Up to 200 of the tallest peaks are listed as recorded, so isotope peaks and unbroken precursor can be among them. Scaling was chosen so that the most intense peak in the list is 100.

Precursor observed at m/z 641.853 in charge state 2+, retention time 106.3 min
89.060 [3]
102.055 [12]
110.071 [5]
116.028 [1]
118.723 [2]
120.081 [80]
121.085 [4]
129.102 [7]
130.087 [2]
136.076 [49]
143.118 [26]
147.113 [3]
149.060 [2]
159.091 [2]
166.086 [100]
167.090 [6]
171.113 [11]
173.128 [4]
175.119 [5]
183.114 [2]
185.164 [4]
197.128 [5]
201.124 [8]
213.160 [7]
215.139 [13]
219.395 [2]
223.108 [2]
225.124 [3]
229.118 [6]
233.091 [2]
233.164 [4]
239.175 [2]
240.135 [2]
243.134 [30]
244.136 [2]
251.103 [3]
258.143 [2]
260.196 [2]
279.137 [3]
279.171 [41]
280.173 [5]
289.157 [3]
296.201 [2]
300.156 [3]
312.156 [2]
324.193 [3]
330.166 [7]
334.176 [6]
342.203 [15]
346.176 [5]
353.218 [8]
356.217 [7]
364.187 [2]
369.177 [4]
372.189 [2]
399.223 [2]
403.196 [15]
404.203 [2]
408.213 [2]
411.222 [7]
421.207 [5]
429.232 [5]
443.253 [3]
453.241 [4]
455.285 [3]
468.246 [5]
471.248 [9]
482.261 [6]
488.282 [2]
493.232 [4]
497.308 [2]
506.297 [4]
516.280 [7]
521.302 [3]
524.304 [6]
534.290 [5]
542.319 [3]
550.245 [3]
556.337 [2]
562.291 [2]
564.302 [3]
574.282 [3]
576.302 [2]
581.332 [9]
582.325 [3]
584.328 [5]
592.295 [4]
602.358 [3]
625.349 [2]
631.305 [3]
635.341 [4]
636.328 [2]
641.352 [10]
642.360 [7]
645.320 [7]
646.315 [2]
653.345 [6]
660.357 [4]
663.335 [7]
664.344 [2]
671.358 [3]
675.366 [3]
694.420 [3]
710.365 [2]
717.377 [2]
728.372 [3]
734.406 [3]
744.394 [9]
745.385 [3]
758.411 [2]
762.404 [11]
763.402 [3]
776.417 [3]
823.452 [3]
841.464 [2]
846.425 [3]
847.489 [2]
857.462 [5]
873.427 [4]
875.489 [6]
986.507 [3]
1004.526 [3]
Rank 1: GLYSIEVLELF
Probability: 99%
Modified residues: none
Formula: C62H95N11O18
Monoisotopic mass: 1281.6857 Da
Share of listed intensity explained: 72%
Bond coverage: 9 of 10
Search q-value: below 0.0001
Source protein: Nucleolar protein 11 (NOL11, Q9H8H0)
Location: 709-719
Organism: Homo sapiens
Measured neutral mass: 1281.691 Da
Stretches of unproven order: G1-L2
Identified fragments: 166.09 = y1; 120.08 = immonium F; 136.08 = immonium Y; 279.17 = y2; 243.13 = internal IE; 143.12 = a2; 342.20 = internal IEV; 403.20 = b4-H2O; 215.14 = internal IE-CO; 102.06 = immonium E; 171.11 = b2; 762.40 = b7; 744.39 = b7-H2O; 471.25 = internal EVLE; 201.12 = internal SI; 516.28 = b5-H2O; 645.32 = b6-H2O; 330.17 = internal SIE; 356.22 = internal LEL; 213.16 = internal VL; 663.34 = b6; 334.18 = b3; 229.12 = internal EV; 167.09 = y1 isotope; 875.49 = b8; 421.21 = b4; 534.29 = b5; 346.18 = internal LYS-H2O; 280.17 = y2 isotope; 429.23 = internal SIEV; 185.16 = internal VL-CO; 506.30 = a5; 121.09 = immonium F isotope; 635.34 = a6; 493.23 = internal YSIE; 173.13 = internal SI-CO; 455.29 = internal IEVL; 763.40 = b7 isotope; 225.12 = internal IE-H2O; 251.10 = internal YS; 324.19 = internal IEV-H2O; 734.41 = a7; 602.36 = y5-H2O; 521.30 = y4; 1004.53 = b9; 847.49 = a8; 664.34 = b6 isotope; 364.19 = internal LYS; 223.11 = internal YS-CO; 312.16 = internal SIE-H2O; 244.14 = internal IE isotope; 404.20 = b4-H2O isotope; 233.09 = internal YS-H2O; 408.21 = y3; 183.11 = internal SI-H2O

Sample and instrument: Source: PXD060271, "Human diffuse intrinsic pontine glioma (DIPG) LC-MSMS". The analysed material came from Homo sapiens. For digestion, trypsin was used. Spectra were acquired by HCD fragmentation; the instrument was Q Exactive HF.